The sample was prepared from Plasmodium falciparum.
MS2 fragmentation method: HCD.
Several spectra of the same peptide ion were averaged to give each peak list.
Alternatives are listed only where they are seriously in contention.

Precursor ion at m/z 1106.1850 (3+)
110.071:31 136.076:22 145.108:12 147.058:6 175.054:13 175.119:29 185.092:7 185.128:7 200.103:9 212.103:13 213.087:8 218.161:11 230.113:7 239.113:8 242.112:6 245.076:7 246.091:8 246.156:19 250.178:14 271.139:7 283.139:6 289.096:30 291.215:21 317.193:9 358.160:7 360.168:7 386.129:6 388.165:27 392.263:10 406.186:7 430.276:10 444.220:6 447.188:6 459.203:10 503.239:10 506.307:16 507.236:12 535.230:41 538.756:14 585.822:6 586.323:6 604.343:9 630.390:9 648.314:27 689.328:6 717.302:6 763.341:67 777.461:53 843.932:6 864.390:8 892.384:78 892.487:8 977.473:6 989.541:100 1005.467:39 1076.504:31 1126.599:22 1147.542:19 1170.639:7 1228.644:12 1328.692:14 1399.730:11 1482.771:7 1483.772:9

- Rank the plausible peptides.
  [iTRAQ4plex]-TC[Carbamidomethyl]ELDELAAQTC[Carbamidomethyl]AYM[Oxidation]ATTHPDFSILAAR (confidence 0.99)

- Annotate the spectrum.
  Imm-H = 110.071 | Imm-Y = 136.076 | cleaved tag = 145.108 | y1 = 175.119 | int. PD-CO = 185.092 | int. LA = 185.128 | int. AQ = 200.103 | int. QT-H2O = 212.103 | int. PD = 213.087 | a1 = 218.161 | int. QT = 230.113 | int. TH = 239.113 | int. DE = 245.076 | b1 = 246.156 | int. AAQ = 271.139 | y3 = 317.193 | int. ELD = 358.160 | b2 = 406.186 | y4 = 430.276 | int. PDFS = 447.188 | a3 = 507.236 | b3 = 535.230 | y6 = 630.390 | b4 = 648.314 | b5 = 763.341 | y7 = 777.461 | a6 = 864.390 | b6 = 892.384 | y8 = 892.487 | a7 = 977.473 | y9 = 989.541 | b7 = 1005.467 | b8 = 1076.504 | y10 = 1126.599 | b9 = 1147.542 | y12 = 1328.692 | y13 = 1399.730 | y14-CH4SO = 1482.771 | y14-CH4SO 13C = 1483.772

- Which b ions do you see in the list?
  b1, b2, b3, b4, b5, b6, b7, b8 and b9.

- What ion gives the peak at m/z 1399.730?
  For m/z 1399.730, the assignment is y13: the last 13 residues (ATTHPDFSILAAR), charge 1+.